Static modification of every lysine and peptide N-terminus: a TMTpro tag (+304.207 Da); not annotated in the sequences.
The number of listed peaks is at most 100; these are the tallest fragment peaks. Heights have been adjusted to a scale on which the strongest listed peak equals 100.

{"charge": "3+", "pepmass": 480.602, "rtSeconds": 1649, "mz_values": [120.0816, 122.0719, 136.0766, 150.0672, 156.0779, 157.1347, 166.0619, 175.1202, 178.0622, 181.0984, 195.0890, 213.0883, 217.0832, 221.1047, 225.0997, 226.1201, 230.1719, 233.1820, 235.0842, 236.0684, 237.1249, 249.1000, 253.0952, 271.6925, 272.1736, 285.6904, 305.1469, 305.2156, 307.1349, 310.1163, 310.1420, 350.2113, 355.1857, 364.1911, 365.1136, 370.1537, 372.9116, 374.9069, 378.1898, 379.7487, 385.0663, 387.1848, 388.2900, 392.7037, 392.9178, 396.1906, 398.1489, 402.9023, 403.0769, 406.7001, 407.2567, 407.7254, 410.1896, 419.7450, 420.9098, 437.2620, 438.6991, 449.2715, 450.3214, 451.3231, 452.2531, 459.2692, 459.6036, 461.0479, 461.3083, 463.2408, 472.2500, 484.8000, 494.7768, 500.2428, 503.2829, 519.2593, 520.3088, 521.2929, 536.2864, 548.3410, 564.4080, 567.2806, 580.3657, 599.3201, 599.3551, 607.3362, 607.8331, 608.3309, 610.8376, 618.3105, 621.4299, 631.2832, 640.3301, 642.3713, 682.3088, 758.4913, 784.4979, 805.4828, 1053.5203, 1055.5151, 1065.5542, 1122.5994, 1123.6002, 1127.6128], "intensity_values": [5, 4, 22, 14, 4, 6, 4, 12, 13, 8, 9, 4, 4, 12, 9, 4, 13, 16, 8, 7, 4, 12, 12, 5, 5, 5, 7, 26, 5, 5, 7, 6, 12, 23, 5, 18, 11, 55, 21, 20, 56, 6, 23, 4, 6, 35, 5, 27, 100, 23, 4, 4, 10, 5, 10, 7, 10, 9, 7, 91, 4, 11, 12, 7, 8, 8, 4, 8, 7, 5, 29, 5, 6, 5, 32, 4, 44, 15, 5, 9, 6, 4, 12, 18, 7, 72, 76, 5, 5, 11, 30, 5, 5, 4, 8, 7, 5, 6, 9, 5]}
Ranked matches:
1. M[Oxidation]DDHGLK [0.99]
Modified residues: oxidation on M1
Elemental formula: C49[13C]14H104N12[15N]4O19S
Monoisotopic mass: 1438.7735 Da
Share of listed intensity explained: 34%
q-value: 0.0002
Protein match: Zinc finger CCCH-type antiviral protein 1 (Zc3hav1, Q3UPF5)
Protein's organism: Mus musculus
Observed mass: 1438.784 Da
Annotated peaks: 305.22 cleaved tag; 310.12 internal-DHG; 379.75 y4++; 410.19 b4++; 437.26 y5++; 438.70 b5++; 451.32 y1; 452.25 b1; 459.27 parent-CH4SO+++; 459.60 parent-CH4SO+++ 13C; 494.78 y6++; 503.28 b2-CH4SO; 564.41 y2; 567.28 b2; 618.31 b3-CH4SO; 621.43 y3; 682.31 b3; 758.49 y4

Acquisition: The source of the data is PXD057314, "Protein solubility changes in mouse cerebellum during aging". Sample species: Mus musculus. Sample conditions: run type: fraction series; material: cerebellum; fraction: 54. Proteins were subjected to digestion with trypsin. The peptide ions were fragmented by HCD; the mass spectrometer was Orbitrap Exploris 480.